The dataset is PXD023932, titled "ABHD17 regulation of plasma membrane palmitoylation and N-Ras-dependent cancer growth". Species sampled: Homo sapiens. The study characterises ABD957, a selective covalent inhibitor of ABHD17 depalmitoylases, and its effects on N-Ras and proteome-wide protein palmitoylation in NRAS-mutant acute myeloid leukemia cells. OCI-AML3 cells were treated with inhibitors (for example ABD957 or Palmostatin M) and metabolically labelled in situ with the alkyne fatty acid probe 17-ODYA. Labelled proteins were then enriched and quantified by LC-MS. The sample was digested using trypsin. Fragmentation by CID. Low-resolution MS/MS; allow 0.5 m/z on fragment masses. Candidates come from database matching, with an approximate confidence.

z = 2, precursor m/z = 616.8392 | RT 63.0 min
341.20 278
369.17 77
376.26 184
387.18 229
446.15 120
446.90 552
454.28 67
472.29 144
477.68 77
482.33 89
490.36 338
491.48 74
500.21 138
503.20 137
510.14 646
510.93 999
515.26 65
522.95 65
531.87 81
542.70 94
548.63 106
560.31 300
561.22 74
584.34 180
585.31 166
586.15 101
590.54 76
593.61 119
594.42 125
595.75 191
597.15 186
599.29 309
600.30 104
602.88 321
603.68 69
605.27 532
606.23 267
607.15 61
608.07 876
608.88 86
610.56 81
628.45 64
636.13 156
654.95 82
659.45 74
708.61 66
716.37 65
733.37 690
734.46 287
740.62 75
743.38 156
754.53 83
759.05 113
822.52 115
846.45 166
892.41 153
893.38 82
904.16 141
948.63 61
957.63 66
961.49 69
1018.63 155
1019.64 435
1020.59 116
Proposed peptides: {"IGTDIQDNK[+229.1629]": "99%"}
Formula: C49[13C]4H90N13[15N]O19
Theoretical neutral mass: 1231.6611 Da
Error: +2.2 ppm
Intensity explained: 38%
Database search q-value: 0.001
Marked peaks: b4-H2O 369.17, y1 376.26, b4 387.18, b5-H2O 482.33, y2 490.36, y2+i 491.48, b5 500.21, y7^2 531.87, y8^2 560.31, y3 605.27, y3+i 606.23, precursor-H2O^2 608.07, b6 628.45, y4-NH3 716.37, y4 733.37, y4+i 734.46, b7 743.38, y5 846.45, y6 961.49